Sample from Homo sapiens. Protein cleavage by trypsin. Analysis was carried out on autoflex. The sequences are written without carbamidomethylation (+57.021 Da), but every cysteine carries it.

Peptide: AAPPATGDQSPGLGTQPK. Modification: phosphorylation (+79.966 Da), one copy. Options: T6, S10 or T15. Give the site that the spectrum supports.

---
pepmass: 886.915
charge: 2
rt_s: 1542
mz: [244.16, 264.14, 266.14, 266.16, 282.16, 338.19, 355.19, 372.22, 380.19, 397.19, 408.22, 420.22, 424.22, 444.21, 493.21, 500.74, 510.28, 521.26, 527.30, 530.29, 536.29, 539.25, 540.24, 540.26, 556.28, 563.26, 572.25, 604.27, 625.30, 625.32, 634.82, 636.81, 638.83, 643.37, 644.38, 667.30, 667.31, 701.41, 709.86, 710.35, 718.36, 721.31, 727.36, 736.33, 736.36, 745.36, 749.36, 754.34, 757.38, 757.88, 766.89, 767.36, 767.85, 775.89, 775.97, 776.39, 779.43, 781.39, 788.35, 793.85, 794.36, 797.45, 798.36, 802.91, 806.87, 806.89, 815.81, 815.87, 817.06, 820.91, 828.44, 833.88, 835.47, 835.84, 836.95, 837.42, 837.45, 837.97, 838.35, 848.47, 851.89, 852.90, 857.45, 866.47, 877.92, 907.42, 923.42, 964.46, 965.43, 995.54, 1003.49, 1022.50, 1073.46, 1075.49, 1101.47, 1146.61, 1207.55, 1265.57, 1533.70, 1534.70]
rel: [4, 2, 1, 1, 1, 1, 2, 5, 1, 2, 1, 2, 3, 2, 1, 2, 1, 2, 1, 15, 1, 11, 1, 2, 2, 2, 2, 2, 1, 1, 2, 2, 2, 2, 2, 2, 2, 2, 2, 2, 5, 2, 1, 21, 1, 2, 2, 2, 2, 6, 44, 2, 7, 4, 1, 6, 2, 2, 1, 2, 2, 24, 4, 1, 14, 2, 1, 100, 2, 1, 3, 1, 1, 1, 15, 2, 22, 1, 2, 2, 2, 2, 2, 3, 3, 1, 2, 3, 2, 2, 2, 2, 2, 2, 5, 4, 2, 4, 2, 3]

The modification is assigned to S10: AAPPATGDQS[+79.9663]PGLGTQPK. y11(2+) at 604.27, y9 at 964.46 and y11 at 1207.55 can be explained by S10 but not by T6. Judged by y5 at 530.29, y6 at 643.37 and y8 at 797.45, the fit is to S10 and not to T15.

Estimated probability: 99%
Ion assignments: y2 (244.16) | y3-NH3 (355.19) | y3 (372.22) | b5 (408.22) | y5 (530.29) | internal PPATGD (539.25) | y11(2+) (604.27) | y6 (643.37) | y15-H3PO4(2+) (718.36) | y16-H3PO4(2+) (766.89) | y15(2+) (767.36) | y8-H2O (779.43) | y8 (797.45) | y16-H2O(2+) (806.87) | y16(2+) (815.87) | y9-H3PO4 (866.47) | precursor-H2O(2+) (877.92) | y9 (964.46) | y10-NH3 (1075.49) | y11 (1207.55) | y15 (1533.70)